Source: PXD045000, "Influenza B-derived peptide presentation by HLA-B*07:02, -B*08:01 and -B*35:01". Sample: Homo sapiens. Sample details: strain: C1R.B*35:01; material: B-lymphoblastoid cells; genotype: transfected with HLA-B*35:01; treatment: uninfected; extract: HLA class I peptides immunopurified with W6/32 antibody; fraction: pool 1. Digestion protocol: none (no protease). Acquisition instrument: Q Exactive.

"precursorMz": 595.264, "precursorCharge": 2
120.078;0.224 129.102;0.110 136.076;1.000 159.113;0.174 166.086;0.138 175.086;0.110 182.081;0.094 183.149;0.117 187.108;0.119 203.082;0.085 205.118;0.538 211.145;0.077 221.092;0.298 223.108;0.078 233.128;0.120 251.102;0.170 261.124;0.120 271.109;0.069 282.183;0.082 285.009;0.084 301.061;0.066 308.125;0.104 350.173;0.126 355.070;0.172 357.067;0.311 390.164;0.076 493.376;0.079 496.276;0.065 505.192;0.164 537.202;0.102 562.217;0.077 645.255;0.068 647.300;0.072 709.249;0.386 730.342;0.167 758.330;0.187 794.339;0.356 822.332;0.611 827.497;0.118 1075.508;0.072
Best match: M[Oxidation]PYEDGIYSV (confidence 90%)
Elemental formula: C53H76N10O19S
Calculated monoisotopic mass: 1188.5009 Da
Backbone bonds with an ion: 4 of 9
From protein: Lymphocyte antigen 75 (LY75, O60449)
Organism: Homo sapiens
Residues the ladder does not order: M1-E4, D5-G6, S9-V10
Fragment matches:
120.078;0.224(n/a) 129.102;0.110(n/a) 136.076;1.000(Imm-Y) 159.113;0.174(n/a) 166.086;0.138(n/a) 175.086;0.110(n/a) 182.081;0.094(n/a) 183.149;0.117(n/a) 187.108;0.119(y2-H2O) 203.082;0.085(n/a) 205.118;0.538(y2) 211.145;0.077(n/a) 221.092;0.298(n/a) 223.108;0.078(int YS-CO) 233.128;0.120(int PY-CO) 251.102;0.170(int YS) 261.124;0.120(int PY) 271.109;0.069(n/a) 282.183;0.082(n/a) 285.009;0.084(n/a) 301.061;0.066(n/a) 308.125;0.104(n/a) 350.173;0.126(y3-H2O) 355.070;0.172(n/a) 357.067;0.311(n/a) 390.164;0.076(int PYE) 493.376;0.079(n/a) 496.276;0.065(n/a) 505.192;0.164(int PYED) 537.202;0.102(b4) 562.217;0.077(int PYEDG) 645.255;0.068(b6-CH4SO) 647.300;0.072(n/a) 709.249;0.386(b6) 730.342;0.167(n/a) 758.330;0.187(n/a) 794.339;0.356(a7) 822.332;0.611(b7) 827.497;0.118(n/a) 1075.508;0.072(n/a)